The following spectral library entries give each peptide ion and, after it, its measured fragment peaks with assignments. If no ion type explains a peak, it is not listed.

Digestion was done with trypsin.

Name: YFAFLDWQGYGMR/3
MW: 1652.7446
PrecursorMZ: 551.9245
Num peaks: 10
283.139 50 a2
363.185 43 y3
382.180 41 b3
509.222 33 y4-NH3
526.243 25 y4
583.259 100 y5
694.305 31 y6-NH3
711.306 31 y6
897.393 31 y7
1012.416 14 y8
Confidence: 99%